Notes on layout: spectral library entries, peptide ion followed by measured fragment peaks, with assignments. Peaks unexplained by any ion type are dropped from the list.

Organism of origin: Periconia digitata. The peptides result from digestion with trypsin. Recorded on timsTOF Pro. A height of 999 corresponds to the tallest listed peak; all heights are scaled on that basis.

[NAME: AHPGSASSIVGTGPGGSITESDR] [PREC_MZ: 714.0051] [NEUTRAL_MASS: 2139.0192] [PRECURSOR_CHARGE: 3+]
mass/charge, relative abundance, annotation
488.201, 23, y4-H2O+
506.213, 54, y4+
538.251, 55, y11++
552.780, 37, b13-H2O++
588.775, 81, y12++
607.264, 159, y5+
610.307, 22, b14++
617.277, 40, y13++
638.810, 35, b15++
658.316, 50, b16-H2O++
667.318, 37, b16++
677.311, 30, b8-H2O+
695.306, 170, b8+
720.347, 116, y6+
780.390, 32, a9+
789.359, 23, y7-H2O+
790.383, 61, b9-H2O+
807.382, 134, y7+
808.387, 265, b9+
864.396, 46, y8+
907.459, 288, b10+
921.437, 48, y9+
964.492, 81, b11+
1018.475, 999, y10+
1047.510, 104, b12-H2O+
1065.522, 115, b12+
1075.490, 234, y11+
1122.545, 398, b13+
1176.536, 60, y12+
1233.550, 148, y13+
1420.686, 91, b17+
1913.914, 47, y21-H2O+
2140.011, 203, precursor+
$$$$
Probability correct: 99%

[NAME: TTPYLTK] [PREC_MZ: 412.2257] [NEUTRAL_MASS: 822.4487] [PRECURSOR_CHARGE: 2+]
mass/charge, relative abundance, annotation
311.181, 73, y5++
343.233, 33, y3-H2O+
361.246, 49, y3+
374.203, 110, int. PYL
475.255, 79, int. TPYL
524.306, 149, y4+
604.335, 34, y5-NH3+
621.356, 999, y5+
722.414, 26, y6+
$$$$
Probability correct: 95%